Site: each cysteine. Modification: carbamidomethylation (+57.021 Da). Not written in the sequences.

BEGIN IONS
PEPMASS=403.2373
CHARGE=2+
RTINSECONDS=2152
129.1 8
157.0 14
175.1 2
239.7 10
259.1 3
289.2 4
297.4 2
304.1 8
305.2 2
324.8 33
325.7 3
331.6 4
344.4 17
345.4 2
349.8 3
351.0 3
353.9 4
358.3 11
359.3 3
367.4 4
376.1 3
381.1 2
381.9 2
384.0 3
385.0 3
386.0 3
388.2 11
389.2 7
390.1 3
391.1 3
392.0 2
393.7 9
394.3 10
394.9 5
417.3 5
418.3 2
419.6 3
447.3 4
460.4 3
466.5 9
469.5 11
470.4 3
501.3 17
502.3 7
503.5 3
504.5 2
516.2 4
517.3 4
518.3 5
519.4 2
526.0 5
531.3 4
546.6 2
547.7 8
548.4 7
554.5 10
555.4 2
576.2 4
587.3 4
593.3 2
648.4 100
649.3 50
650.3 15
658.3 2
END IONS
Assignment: RFGGGALK (fairly high, 90%)
PTMs: none
Elemental formula: C36H60N12O9
Theoretical neutral mass: 804.4606 Da
Mass error: -0.7 ppm
Backbone bonds with an ion: 3 of 7
Protein match: Rab-like protein 3 (Rabl3, Q9D4V7)
Species: Mus musculus
Observed mass: 804.460 Da
Residues the ladder does not order: G5-K8
Peak labels: 304.1: b2; 388.2: y4; 394.3: precursor-H2O++; 649.3: y7; 650.3: y7 isotope

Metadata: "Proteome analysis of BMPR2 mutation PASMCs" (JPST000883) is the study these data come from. Species of origin: Mus musculus. Sample conditions: material: pulmonary artery smooth muscle cells; treatment: hypoxia. Protein digestion was performed with trypsin. Measurements were performed with Orbitrap Fusion ETD as the instrument. Fragment masses are of low resolution, good to about 0.5 m/z.